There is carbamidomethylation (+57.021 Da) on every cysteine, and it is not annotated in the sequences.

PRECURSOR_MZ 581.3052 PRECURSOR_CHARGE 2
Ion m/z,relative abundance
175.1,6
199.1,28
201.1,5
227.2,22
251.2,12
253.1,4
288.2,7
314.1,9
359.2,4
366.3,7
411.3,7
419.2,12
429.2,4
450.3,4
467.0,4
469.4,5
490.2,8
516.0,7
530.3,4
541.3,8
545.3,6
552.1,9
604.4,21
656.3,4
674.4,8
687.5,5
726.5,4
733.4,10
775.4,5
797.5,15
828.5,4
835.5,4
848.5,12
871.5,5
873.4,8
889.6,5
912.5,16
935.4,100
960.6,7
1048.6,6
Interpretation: LLSDENAMLR
ID confidence: 99%
Elemental formula: C48H84N14O17S
Calculated mass: 1160.5860 Da
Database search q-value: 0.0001
Labelled peaks: 175.1 is y(1), 199.1 is a(2), 227.2 is b(2), 288.2 is y(2), 314.1 is b(3), 411.3 is b(4)-H2O, 419.2 is y(3), 429.2 is b(4), 490.2 is y(4), 530.3 is a(5), 541.3 is b(5)-NH3, 604.4 is y(5), 733.4 is y(6), 848.5 is y(7), 935.4 is y(8), 1048.6 is y(9)

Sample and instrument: Species sampled: Leishmania donovani. Experimental condition: strain: HU3; material: promastigote cells; time: mid-logarithmic growth phase; medium: RPMI with 10% fetal bovine serum and hemin. Digestion enzyme: trypsin. Instrument = LTQ Orbitrap Velos. Expect fragment mass errors of up to 0.5 m/z.